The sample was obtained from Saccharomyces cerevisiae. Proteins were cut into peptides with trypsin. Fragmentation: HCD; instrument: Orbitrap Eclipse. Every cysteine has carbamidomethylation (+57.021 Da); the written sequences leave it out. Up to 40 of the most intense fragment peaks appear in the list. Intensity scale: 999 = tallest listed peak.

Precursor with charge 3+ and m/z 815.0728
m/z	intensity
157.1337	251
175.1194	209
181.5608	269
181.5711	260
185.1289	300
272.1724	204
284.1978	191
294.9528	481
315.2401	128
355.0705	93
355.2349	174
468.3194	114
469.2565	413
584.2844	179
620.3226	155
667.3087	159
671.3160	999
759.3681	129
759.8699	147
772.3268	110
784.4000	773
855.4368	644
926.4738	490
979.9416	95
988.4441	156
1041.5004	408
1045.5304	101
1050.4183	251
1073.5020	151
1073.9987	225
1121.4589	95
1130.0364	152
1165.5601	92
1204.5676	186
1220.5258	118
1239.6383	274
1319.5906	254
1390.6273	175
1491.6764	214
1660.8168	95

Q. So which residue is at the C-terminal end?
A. Arginine, written R.

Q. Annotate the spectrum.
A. 671.3160: y5, 784.4000: y6, 855.4368: y7, 926.4738: y8, 469.2565: y3, 1041.5004: y9, 185.1289: b2, 1239.6383: b11, 1319.5906: y11, 157.1337: a2, 1073.9987: y18++ M+1, 1491.6764: y13, 175.1194: y1, 284.1978: internal LK[+42.0106], 1204.5676: y10, 584.2844: y4, 1390.6273: y12, 355.2349: internal ALK[+42.0106], 988.4441: y17++, 620.3226: b11++, 1130.0364: y19++, 1073.5020: y18++, 759.8699: b13++ M+1, 759.3681: b13++, 468.3194: b4, 979.9416: y17-NH3++, 1165.5601: y20++

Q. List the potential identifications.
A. LALK[+42.0106]AFEHTADYDAAISDFFR
Match probability: 99%

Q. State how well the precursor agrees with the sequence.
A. theoretical_mz=815.0691; error=+4.5 ppm.

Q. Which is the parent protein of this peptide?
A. Bifunctional purine biosynthesis protein ADE17 (ADE17, P38009), residues 173 to 193.

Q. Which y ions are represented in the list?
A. y1, y3, y4, y5, y6, y7, y8, y9, y10, y11, y12, y13, y17, y18, y19 and y20.

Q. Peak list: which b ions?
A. b2, b4, b11 and b13.